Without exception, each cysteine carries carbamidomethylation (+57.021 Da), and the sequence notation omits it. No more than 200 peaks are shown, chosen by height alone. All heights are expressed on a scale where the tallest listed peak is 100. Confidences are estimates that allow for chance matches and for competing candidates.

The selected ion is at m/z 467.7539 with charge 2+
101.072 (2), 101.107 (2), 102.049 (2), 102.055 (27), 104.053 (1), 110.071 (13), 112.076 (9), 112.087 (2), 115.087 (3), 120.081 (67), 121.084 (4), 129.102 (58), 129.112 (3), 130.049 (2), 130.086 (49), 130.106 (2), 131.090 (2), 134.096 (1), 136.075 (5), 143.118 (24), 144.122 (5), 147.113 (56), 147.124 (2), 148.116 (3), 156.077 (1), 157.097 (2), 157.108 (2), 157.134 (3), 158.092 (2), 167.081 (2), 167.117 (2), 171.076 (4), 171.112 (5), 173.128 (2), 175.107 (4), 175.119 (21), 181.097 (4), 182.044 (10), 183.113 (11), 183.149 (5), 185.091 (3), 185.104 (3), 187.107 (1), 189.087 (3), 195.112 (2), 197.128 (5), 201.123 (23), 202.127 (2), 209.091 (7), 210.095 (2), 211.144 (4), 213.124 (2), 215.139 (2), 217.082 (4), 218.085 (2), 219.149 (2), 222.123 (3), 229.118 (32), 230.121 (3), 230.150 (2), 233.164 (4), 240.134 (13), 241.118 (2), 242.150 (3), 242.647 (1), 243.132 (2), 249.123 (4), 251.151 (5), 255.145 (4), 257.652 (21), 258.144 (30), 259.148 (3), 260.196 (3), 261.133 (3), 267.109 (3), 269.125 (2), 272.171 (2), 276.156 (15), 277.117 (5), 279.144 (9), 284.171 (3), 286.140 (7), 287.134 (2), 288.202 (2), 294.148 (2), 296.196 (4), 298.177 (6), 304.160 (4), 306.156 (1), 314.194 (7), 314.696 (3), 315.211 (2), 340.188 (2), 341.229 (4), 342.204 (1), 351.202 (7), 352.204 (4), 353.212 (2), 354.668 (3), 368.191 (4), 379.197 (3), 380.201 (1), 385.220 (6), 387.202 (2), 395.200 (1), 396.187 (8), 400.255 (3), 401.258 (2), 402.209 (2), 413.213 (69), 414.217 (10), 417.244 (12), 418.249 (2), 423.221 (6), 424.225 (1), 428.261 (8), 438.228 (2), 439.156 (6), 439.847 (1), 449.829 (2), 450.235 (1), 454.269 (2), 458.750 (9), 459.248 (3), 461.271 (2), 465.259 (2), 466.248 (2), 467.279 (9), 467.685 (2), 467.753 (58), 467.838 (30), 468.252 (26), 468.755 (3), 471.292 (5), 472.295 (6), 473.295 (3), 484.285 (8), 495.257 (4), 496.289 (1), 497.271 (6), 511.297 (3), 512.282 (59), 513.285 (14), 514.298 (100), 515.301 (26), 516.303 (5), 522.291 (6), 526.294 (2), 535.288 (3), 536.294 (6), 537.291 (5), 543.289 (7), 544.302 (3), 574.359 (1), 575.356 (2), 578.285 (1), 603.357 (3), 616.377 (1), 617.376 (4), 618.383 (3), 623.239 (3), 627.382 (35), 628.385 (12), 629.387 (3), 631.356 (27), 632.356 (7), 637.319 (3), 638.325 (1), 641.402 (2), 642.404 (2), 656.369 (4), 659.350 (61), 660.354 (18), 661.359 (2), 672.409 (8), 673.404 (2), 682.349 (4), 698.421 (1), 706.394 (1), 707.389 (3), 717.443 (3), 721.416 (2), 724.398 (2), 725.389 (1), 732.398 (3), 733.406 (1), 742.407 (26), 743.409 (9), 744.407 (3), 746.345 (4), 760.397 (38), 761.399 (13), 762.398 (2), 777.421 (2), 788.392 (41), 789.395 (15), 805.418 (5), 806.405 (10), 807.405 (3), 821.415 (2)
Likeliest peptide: [Formyl]-RLDVFEK
Confidence: 0.90
Elemental formula: C42H67N11O13
Mass error: +1.4 ppm
Cleavages seen: 6 of 6
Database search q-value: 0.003
Protein: 26S proteasome non-ATPase regulatory subunit 1 (PSMD1, Q99460)
Position in protein: 159-165
Taxon: Homo sapiens
What each peak is: 101.107: immonium K, 102.055: immonium E, 112.087: immonium R-NH3, 120.081: immonium F, 121.084: immonium F isotope, 129.102: y1-H2O, 129.112: immonium R, 130.086: y1-NH3, 131.090: y1-NH3 isotope, 147.113: y1, 148.116: y1 isotope, 157.108: a1, 185.104: b1, 258.144: y2-H2O, 259.148: y2-H2O isotope, 276.156: y2, 385.220: a3, 395.200: b3-H2O, 396.187: b3-NH3, 413.213: b3, 414.217: b3 isotope, 423.221: y3, 424.225: y3 isotope, 458.750: precursor-H2O^2+, 459.248: precursor-H2O^2+ isotope, 467.753: precursor^2+, 468.252: precursor^2+ isotope, 468.755: precursor^2+ 2nd isotope, 484.285: a4, 495.257: b4-NH3, 512.282: b4, 513.285: b4 isotope, 522.291: y4, 631.356: a5, 632.356: a5 isotope, 637.319: y5, 638.325: y5 isotope, 659.350: b5, 660.354: b5 isotope, 661.359: b5 2nd isotope, 732.398: y6-H2O, 733.406: y6-H2O isotope, 760.397: a6, 761.399: a6 isotope, 762.398: a6 2nd isotope, 788.392: b6, 789.395: b6 isotope

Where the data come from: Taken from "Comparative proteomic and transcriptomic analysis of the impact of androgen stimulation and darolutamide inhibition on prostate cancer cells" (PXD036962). The analysed material came from Homo sapiens. Conditions of this sample: strain: VCaP; material: prostate cancer cell line. Digestion enzyme: trypsin. The spectra come from Q Exactive Plus, and fragmentation was by HCD.